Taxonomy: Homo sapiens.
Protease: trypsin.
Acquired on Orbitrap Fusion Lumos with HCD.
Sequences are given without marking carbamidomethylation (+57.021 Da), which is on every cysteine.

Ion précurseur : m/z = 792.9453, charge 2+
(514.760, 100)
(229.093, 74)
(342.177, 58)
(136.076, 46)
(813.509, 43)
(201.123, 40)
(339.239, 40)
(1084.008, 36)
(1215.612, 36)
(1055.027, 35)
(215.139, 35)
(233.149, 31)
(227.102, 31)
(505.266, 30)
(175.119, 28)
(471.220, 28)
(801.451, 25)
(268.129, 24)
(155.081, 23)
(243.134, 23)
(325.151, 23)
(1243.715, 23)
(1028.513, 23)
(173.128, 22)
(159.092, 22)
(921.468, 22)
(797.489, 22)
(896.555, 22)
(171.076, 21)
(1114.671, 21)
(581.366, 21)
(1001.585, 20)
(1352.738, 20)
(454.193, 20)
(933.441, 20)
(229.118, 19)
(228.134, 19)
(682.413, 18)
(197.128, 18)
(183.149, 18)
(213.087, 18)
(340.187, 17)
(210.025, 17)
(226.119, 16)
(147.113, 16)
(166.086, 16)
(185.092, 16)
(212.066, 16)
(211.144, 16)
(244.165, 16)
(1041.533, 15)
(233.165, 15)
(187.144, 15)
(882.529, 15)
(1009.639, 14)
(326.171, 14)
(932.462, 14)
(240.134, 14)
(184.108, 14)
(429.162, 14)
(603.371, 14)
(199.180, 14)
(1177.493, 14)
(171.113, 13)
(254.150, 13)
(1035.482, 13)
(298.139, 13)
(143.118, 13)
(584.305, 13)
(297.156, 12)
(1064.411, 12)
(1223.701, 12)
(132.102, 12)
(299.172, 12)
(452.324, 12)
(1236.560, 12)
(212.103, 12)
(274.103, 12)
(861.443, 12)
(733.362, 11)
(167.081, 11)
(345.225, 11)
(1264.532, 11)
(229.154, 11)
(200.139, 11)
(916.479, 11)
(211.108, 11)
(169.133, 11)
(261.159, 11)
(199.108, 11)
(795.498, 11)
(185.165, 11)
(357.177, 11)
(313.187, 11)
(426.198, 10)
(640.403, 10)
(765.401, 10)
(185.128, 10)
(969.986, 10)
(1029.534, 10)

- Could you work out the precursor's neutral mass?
  A neutral mass of 1583.876 Da follows from (m/z − 1.00728) × 2.

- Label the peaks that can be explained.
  {"132.102": "y1", "212.066": "b2-17", "215.139": "y2-18", "229.093": "b2", "233.149": "y2", "325.151": "b3-17", "339.239": "int. PLK", "342.177": "b3", "357.177": "int. NLE", "452.324": "int. PLKI", "454.193": "b4-17", "471.220": "b4", "581.366": "int. PLKIE", "584.305": "b5", "603.371": "y5", "682.413": "int. PLKIET", "795.498": "y7-18", "813.509": "y7", "1001.585": "y9", "1114.671": "y10", "1223.701": "b11", "1243.715": "y11", "1352.738": "b12"}

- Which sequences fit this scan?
  NNLELSTPLKIETI
Confidence: 99%

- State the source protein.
  Vitamin K-dependent protein S (PROS1, P07225), residues 582 to 595.

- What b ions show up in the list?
  b2, b3, b4, b5, b11 and b12.